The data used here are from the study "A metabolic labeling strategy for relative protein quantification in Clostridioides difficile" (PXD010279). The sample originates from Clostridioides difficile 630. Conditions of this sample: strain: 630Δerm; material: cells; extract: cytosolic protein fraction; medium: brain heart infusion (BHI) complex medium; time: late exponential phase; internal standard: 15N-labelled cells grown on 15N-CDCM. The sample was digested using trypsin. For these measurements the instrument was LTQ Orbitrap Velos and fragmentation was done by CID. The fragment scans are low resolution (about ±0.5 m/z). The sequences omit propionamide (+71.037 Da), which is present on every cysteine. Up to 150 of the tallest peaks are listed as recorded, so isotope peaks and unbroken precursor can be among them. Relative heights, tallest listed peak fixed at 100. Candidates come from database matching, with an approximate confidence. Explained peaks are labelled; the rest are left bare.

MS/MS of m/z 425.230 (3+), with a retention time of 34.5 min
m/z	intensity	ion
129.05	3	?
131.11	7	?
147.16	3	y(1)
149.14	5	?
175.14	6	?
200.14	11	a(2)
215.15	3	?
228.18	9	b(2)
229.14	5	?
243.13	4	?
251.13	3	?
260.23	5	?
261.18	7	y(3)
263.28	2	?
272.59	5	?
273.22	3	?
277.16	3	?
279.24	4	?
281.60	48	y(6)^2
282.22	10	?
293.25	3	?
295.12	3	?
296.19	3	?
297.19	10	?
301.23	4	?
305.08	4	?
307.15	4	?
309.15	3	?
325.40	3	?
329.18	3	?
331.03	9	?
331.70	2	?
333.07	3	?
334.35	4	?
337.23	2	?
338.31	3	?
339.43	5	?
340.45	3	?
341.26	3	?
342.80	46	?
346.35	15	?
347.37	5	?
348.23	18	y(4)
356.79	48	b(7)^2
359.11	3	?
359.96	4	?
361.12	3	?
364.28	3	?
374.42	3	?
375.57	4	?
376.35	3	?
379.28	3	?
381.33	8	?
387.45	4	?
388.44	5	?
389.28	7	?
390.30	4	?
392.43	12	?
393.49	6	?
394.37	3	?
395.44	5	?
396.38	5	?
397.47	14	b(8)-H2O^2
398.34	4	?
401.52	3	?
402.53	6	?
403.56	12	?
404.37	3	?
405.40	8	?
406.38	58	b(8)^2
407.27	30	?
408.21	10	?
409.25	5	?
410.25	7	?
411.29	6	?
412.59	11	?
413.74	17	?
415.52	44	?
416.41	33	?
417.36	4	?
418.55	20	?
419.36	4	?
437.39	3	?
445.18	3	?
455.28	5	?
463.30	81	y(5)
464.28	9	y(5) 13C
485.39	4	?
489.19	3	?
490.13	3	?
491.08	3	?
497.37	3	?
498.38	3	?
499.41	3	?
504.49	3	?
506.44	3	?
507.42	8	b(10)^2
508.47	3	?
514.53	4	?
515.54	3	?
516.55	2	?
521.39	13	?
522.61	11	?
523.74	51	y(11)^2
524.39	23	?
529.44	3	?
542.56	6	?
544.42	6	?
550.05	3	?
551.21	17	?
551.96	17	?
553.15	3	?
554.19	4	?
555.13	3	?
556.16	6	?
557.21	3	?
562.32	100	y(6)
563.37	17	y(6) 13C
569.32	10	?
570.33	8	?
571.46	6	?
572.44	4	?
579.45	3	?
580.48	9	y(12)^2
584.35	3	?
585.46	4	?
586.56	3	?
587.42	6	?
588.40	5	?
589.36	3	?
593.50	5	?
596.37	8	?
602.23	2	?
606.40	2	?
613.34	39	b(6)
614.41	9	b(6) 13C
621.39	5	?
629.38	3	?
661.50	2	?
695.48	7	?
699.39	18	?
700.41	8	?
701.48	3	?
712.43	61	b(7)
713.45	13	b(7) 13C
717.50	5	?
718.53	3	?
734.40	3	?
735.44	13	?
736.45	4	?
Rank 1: NLKEAGVVDSGGK
Probability correct: 0.99
Theoretical neutral mass: 1272.6674 Da
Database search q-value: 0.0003